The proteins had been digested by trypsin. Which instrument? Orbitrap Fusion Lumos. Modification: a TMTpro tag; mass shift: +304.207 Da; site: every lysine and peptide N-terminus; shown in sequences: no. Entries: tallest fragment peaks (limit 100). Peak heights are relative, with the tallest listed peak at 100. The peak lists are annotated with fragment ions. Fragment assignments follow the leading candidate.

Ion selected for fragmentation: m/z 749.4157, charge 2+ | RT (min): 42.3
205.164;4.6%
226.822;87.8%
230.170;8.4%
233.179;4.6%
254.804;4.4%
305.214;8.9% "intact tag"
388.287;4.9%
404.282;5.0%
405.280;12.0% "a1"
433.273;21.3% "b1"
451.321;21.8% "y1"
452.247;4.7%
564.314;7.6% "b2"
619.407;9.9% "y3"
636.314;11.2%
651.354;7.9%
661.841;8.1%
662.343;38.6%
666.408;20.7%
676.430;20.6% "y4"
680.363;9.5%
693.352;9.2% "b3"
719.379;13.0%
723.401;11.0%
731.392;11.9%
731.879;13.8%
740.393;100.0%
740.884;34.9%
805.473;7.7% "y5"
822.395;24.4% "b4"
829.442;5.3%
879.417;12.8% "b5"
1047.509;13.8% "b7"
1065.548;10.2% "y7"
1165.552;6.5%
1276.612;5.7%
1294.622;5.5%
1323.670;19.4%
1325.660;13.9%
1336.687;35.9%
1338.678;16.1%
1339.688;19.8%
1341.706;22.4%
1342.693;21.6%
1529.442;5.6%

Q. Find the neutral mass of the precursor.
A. Subtract 1.00728 from the m/z and multiply the result by 2: 1496.817 Da.

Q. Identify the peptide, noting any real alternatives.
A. QMEEGPAK (near certain)

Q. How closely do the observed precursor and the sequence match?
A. Theoretical m/z 749.4150; mass error +1.0 ppm.

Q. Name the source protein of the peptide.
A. Putative potassium/proton antiporter (kef, Q6MKW0), residues 453 to 460.